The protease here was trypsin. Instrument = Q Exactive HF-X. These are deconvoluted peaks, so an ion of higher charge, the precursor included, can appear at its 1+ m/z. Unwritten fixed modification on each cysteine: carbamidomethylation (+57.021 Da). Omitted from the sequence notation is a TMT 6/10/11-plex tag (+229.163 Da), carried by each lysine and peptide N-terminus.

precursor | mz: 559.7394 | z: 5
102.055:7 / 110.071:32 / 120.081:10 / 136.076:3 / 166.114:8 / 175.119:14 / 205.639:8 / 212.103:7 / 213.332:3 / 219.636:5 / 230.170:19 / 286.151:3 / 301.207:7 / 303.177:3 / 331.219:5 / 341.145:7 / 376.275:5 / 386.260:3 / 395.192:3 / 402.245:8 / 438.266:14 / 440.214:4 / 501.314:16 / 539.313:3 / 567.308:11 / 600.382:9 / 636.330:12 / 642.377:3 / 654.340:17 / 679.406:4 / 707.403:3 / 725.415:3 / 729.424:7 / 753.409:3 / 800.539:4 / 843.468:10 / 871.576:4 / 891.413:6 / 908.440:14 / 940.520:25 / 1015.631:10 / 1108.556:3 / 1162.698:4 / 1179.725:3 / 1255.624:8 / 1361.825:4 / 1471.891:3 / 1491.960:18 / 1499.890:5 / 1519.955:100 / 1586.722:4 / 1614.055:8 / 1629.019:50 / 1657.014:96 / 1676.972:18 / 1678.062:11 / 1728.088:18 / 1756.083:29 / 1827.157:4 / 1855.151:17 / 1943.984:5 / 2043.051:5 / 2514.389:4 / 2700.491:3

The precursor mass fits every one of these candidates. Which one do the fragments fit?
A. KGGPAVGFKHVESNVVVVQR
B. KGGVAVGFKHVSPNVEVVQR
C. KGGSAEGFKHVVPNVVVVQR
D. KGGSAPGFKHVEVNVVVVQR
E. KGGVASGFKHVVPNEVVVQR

Answer: E
For the b and y ions, the match counts are 5 for A, 10 for B, 5 for C, 5 for D and 16 for E.

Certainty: 99%
Identified fragments: [(175.119, "y1"), (303.177, "y2"), (402.245, "y3"), (501.314, "y4"), (600.382, "y5"), (729.424, "y6"), (843.468, "y7"), (940.520, "y8"), (800.539, "b4"), (871.576, "b5"), (1015.631, "b7"), (1162.698, "b8"), (1519.955, "b9"), (1657.014, "b10"), (1756.083, "b11"), (1855.151, "b12"), (286.151, "y2-17"), (1491.960, "a9"), (1629.019, "a10"), (1728.088, "a11"), (1827.157, "a12"), (212.103, "int PN"), (341.145, "int PNE"), (440.214, "int VPNE"), (102.055, "imm E"), (110.071, "imm H"), (120.081, "imm F"), (230.170, "intact tag")]